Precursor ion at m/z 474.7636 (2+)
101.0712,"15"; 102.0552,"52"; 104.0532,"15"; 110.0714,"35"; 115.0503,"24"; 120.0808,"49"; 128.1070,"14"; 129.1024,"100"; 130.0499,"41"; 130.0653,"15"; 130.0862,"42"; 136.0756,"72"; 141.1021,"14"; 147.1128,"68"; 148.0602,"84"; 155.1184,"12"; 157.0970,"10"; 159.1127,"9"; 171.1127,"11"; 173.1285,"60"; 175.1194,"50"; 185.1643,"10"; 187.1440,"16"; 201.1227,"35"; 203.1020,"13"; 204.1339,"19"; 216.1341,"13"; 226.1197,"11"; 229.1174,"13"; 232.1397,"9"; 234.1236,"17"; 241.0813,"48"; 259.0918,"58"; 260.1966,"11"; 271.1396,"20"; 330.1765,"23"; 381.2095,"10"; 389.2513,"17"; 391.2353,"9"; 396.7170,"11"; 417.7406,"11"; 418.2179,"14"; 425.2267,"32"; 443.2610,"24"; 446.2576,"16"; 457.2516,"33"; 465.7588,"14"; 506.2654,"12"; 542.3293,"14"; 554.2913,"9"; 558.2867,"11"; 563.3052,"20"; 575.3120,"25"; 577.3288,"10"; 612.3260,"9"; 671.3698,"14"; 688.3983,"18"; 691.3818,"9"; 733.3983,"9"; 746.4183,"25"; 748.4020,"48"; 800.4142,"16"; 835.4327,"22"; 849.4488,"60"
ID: VTK[+114.0429]DMLK
Estimated probability: 99%
Close rivals: none found
Chemical formula: C40H73N11O13S
Precursor mass error: +1.7 ppm
Share of listed intensity explained: 33%
Bonds covered: 6 of 6
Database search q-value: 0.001
Precursor neutral mass: 947.513 Da
Residues whose order the peaks leave open: none
Ions assigned: 104.0532 [M immonium] | 129.1024 [y1-H2O] | 130.0862 [y1-NH3] | 147.1128 [y1] | 173.1285 [a2] | 201.1227 [b2] | 260.1966 [y2] | 391.2353 [y3] | 425.2267 [y6++] | 443.2610 [b3] | 465.7588 [precursor-H2O++] | 506.2654 [y4] | 558.2867 [b4] | 748.4020 [y5] | 849.4488 [y6]

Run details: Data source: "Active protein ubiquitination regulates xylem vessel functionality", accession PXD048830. Sampled organism(s): Arabidopsis thaliana. Recorded for this sample: material: seedling; treatment: dexamethasone (DEX); dose: 10 uM; time: 6 h; medium: Murashige and Skoog medium; extract: ubiquitin remnant (K-ε-GG) peptide immunoprecipitation. Digestion: trypsin. Peptides were fragmented with HCD and the spectra were recorded on Q Exactive Plus.